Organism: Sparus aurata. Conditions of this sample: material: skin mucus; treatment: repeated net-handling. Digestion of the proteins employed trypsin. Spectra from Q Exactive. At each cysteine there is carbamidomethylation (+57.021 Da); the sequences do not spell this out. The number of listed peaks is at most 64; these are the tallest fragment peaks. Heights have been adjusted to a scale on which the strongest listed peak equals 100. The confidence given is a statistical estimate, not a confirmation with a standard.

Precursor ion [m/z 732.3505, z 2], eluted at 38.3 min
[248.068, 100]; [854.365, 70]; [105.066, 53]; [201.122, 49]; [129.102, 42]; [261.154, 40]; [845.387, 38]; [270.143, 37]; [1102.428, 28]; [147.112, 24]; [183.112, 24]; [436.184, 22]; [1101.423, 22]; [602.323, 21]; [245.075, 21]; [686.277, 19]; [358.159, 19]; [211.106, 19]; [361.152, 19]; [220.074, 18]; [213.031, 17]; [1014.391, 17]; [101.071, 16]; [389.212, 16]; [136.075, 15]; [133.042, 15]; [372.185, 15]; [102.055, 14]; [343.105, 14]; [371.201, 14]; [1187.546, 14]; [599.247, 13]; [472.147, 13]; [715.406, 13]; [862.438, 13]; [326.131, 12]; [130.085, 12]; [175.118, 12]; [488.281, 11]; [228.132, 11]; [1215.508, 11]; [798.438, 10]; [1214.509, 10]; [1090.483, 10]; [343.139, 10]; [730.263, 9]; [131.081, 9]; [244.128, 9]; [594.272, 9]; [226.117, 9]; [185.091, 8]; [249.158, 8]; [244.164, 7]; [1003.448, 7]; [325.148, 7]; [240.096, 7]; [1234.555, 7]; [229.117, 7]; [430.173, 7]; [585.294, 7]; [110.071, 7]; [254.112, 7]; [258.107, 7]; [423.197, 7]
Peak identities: 175.118 is y1 +R; 845.387 is y7; 423.197 is y7++; 1003.448 is y9 +SA; 1090.483 is y10 +S; 1187.546 is y11 +P; 594.272 is y11++; 249.158 is a2; 133.042 is imm(C(cam)); 136.075 is imm(Y)
First choice: LYPSSAPCPTTNR
Confidence: 0.90
Lower-ranked matches: EVDEQM(ox)LNVQNK with an M+1 precursor (prob. 0.05)
Another sequence also explains some of the peaks.
Molecular formula: C62H98N18O21S | Precursor mass error: -0.7 ppm | Cleavages seen: 5 of 12 | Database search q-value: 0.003 | Protein's organism: Sparus aurata | Residues whose order the peaks leave open: L1-Y2, S5-A6, P7-N12
Likely interfering peptide: SCLSCPASYCEK [z=2] - 147.112 is y1; 248.068 is b2; 361.152 is b3; 436.184 is y3; 599.247 is y4; 686.277 is y5; 854.365 is y7; 1014.391 is y8; 1101.423 is y9; 1214.509 is y10